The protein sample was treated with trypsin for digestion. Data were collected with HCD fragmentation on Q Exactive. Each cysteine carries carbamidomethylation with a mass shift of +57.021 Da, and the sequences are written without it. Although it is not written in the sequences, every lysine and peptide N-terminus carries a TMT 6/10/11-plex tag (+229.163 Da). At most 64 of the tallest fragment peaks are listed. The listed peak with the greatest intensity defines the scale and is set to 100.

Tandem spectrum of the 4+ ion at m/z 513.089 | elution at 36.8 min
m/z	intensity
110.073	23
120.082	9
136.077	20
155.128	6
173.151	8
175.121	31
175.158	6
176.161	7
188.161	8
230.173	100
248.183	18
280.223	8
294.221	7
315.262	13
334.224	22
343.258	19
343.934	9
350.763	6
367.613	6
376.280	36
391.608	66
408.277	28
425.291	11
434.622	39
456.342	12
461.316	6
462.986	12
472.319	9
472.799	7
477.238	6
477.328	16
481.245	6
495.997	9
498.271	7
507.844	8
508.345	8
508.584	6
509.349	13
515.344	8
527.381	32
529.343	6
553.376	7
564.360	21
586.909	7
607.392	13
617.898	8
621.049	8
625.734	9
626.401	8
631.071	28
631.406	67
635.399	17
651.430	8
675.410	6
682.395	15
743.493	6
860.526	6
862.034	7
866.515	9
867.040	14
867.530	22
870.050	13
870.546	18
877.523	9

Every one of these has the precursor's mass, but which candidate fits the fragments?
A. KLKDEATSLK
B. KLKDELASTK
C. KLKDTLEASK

Option B. The matched b and y ions number 9 for A, 15 for B and 9 for C.

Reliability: fairly confident
Peak labels:
tag ion 230.173
b1²⁺ 294.221
b2²⁺ 350.763
y1 376.280
b4³⁺ 391.608
b5³⁺ 434.622
b6³⁺ 472.319
y2 477.328
b7³⁺ 495.997
parent-H2O⁴⁺ 508.584
y3 564.360
b4²⁺ 586.909
y4 635.399
b5²⁺ 651.430
y8²⁺ 675.410
b7²⁺ 743.493
y6 877.523